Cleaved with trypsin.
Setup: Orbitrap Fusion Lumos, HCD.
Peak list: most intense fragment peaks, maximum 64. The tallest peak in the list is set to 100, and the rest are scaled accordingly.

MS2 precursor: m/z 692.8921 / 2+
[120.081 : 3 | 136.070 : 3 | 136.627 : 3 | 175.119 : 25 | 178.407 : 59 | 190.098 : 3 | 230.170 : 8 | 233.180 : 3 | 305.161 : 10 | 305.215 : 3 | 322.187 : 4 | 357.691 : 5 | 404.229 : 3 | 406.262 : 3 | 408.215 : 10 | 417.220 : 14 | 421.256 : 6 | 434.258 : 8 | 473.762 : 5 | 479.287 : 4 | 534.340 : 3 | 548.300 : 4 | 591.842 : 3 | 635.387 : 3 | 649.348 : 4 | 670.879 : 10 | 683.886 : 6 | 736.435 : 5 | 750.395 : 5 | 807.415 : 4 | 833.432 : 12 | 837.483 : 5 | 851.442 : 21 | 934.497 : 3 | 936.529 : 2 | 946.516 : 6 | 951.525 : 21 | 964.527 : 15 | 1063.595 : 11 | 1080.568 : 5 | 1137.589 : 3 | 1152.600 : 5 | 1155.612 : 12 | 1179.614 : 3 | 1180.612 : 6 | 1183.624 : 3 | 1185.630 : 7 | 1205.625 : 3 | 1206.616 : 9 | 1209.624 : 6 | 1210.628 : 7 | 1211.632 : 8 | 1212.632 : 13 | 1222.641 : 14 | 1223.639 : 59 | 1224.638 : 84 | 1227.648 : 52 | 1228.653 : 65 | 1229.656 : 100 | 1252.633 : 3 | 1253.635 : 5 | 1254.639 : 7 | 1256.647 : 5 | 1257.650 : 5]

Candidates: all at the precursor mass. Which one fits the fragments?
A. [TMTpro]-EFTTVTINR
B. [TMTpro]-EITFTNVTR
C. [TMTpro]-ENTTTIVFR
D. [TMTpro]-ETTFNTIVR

[TMTpro]-ENTTTIVFR, listed as C. Matched b and y fragment ions: 3 for A, 3 for B, 15 for C and 3 for D.

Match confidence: 99%
Ions assigned: immonium F = 120.081 | y1 = 175.119 | y2-NH3 = 305.161 | tag ion = 305.215 | y2 = 322.187 | y3-NH3 = 404.229 | a1 = 406.262 | y3 = 421.256 | b1 = 434.258 | y4 = 534.340 | b2 = 548.300 | y5 = 635.387 | b3 = 649.348 | prec-H2O^2 = 683.886 | y6 = 736.435 | b4 = 750.395 | b5-H2O = 833.432 | y7 = 837.483 | b5 = 851.442 | y8-NH3 = 934.497 | a6 = 936.529 | b6-H2O = 946.516 | y8 = 951.525 | b6 = 964.527 | b7 = 1063.595